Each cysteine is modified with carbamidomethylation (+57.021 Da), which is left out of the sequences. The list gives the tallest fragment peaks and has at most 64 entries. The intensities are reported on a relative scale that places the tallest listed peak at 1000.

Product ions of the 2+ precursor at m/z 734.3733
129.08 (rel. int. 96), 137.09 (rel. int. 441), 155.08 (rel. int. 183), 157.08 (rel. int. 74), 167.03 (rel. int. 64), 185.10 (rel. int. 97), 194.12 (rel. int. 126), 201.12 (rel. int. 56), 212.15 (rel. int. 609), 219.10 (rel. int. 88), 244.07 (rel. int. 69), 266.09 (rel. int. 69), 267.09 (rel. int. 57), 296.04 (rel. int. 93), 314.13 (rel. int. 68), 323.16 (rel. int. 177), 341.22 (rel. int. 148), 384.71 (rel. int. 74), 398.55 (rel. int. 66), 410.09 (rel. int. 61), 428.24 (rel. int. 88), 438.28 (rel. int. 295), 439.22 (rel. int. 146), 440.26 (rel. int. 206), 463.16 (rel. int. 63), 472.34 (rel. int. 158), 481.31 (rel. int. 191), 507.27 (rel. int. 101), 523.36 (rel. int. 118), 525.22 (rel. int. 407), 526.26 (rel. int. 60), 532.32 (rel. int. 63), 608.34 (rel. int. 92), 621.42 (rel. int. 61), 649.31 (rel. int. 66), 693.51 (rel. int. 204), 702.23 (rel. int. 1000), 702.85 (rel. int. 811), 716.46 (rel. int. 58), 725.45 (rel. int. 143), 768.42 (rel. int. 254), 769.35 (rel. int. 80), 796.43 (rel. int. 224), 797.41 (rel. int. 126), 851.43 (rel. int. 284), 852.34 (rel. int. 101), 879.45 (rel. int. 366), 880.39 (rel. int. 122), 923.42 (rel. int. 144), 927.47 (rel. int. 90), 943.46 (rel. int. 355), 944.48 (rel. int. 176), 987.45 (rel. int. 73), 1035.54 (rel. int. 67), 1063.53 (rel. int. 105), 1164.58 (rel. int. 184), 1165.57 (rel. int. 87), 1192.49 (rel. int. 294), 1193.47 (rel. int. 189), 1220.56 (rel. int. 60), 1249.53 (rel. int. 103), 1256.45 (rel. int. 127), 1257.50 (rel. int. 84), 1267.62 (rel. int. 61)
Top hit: ISNR[Label:13C(6)15N(4)]PAFM[Oxidation]PSEGK[Label:13C(6)15N(2)]
Match confidence: 50%
Other possibilities: LSNR[Label:13C(6)15N(4)]PAFM[Oxidation]PSEGK[Label:13C(6)15N(2)], 50%
Measured neutral mass: 1466.732 Da
Assigned peaks for the first candidate:
129.08 (rel. int. 96) [?], 137.09 (rel. int. 441) [y1-H2O], 155.08 (rel. int. 183) [y1], 157.08 (rel. int. 74) [?], 167.03 (rel. int. 64) [?], 185.10 (rel. int. 97) [?], 194.12 (rel. int. 126) [y2-H2O], 201.12 (rel. int. 56) [b2], 212.15 (rel. int. 609) [y2], 219.10 (rel. int. 88) [?], 244.07 (rel. int. 69) [?], 266.09 (rel. int. 69) [?], 267.09 (rel. int. 57) [?], 296.04 (rel. int. 93) [?], 314.13 (rel. int. 68) [?], 323.16 (rel. int. 177) [y3-H2O], 341.22 (rel. int. 148) [y3], 384.71 (rel. int. 74) [?], 398.55 (rel. int. 66) [?], 410.09 (rel. int. 61) [?], 428.24 (rel. int. 88) [y4], 438.28 (rel. int. 295) [?], 439.22 (rel. int. 146) [?], 440.26 (rel. int. 206) [?], 463.16 (rel. int. 63) [?], 472.34 (rel. int. 158) [b8²⁺], 481.31 (rel. int. 191) [b4], 507.27 (rel. int. 101) [y5-H2O], 523.36 (rel. int. 118) [?], 525.22 (rel. int. 407) [y5], 526.26 (rel. int. 60) [y5 iso1], 532.32 (rel. int. 63) [?], 608.34 (rel. int. 92) [?], 621.42 (rel. int. 61) [a6], 649.31 (rel. int. 66) [b6], 693.51 (rel. int. 204) [?], 702.23 (rel. int. 1000) [?], 702.85 (rel. int. 811) [?], 716.46 (rel. int. 58) [?], 725.45 (rel. int. 143) [p-H2O²⁺], 768.42 (rel. int. 254) [a7], 769.35 (rel. int. 80) [?], 796.43 (rel. int. 224) [b7], 797.41 (rel. int. 126) [b7 iso1], 851.43 (rel. int. 284) [?], 852.34 (rel. int. 101) [?], 879.45 (rel. int. 366) [?], 880.39 (rel. int. 122) [?], 923.42 (rel. int. 144) [?], 927.47 (rel. int. 90) [?], 943.46 (rel. int. 355) [b8], 944.48 (rel. int. 176) [b8 iso1], 987.45 (rel. int. 73) [y9], 1035.54 (rel. int. 67) [?], 1063.53 (rel. int. 105) [?], 1164.58 (rel. int. 184) [?], 1165.57 (rel. int. 87) [?], 1192.49 (rel. int. 294) [?], 1193.47 (rel. int. 189) [?], 1220.56 (rel. int. 60) [?], 1249.53 (rel. int. 103) [y11-H2O], 1256.45 (rel. int. 127) [b11], 1257.50 (rel. int. 84) [b11 iso1], 1267.62 (rel. int. 61) [y11]

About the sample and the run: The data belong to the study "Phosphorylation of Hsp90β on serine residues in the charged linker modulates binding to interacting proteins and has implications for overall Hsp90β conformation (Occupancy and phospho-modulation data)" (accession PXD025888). The sample was prepared from Homo sapiens. Instrument of acquisition: Orbitrap Fusion. The fragment scans are low resolution (about ±0.5 m/z).